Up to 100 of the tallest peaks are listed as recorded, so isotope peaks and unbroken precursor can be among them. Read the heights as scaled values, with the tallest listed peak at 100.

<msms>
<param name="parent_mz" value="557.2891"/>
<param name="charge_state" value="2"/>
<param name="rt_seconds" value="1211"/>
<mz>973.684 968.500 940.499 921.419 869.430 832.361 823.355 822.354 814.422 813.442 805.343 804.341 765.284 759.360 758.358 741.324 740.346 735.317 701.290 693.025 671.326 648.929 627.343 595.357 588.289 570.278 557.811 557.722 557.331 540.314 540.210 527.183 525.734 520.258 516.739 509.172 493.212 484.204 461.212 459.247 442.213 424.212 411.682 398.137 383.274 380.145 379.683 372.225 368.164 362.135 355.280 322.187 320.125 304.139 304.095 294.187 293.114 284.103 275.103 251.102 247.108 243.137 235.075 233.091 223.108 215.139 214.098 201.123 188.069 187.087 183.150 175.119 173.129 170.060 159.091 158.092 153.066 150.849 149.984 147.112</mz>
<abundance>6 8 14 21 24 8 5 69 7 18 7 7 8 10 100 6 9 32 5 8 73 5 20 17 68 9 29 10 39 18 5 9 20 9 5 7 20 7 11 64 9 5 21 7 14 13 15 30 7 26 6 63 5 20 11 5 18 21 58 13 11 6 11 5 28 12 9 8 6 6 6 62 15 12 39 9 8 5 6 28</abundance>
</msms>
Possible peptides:
* WNSVSPAPAGK 0.99
PTMs: none; Chemical formula: C50H76N14O15; Matched intensity: 17%; Cleavages seen: 6 of 10; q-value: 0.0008; Source protein: Metadherin (MTDH, A0A3Q1MQI0); Protein's organism: Bos taurus; Neutral mass: 1112.564 Da
Fragment matches: 147.112 y1, 159.091 Imm-W, 284.103 b2-NH3, 372.225 y4, 540.314 y6, 627.343 y7, 671.326 b6, 813.442 y9

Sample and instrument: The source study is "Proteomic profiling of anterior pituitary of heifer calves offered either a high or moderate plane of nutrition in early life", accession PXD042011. organism=Bos taurus. Frozen pituitary tissue was bead-homogenised and the protein extracted, then digested with the PreOmics iST kit. Label-free LC-MS/MS used an M-Class UPLC coupled to a Q Exactive HF-X in random order. Proteins were quantified with MaxQuant. Experimental condition: material: anterior pituitary; time: 21 weeks of age. For digestion, trypsin was used. Fragmentation: HCD.